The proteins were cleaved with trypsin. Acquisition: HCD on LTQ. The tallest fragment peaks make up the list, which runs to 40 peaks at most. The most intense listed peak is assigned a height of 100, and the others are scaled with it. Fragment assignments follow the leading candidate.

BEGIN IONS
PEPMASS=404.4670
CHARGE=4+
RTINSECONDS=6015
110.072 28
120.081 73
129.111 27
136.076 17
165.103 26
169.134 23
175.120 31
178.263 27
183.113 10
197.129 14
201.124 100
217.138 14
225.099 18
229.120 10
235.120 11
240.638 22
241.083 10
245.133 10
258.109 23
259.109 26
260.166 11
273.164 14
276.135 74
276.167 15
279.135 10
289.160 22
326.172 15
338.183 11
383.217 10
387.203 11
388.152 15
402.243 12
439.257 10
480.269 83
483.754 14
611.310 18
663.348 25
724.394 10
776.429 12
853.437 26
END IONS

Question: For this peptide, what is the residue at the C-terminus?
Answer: Arginine (R).

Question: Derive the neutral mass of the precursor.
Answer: Subtract 1.00728 from the m/z and multiply the result by 4: 1613.839 Da.

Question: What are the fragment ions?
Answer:
175.120 → y1+ +R
383.217 → y3+ +HA
480.269 → y4+ +P
240.638 → y4++
611.310 → y5+ +M
724.394 → y6+ +I
853.437 → y7+ +E
229.120 → b2+ +DL
663.348 → b6+
201.124 → a2+
326.172 → PVE internal
338.183 → LSH internal
439.257 → PVEI internal
110.072 → H immonium

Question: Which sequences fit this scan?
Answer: DLLSHPVEIMPHAR (confident)

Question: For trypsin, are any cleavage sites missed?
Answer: No missed cleavages.

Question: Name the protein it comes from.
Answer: Hydrolase, haloacid dehalogenase-like family protein (RHE_CH00817, Q2KC08), residues 96 to 109.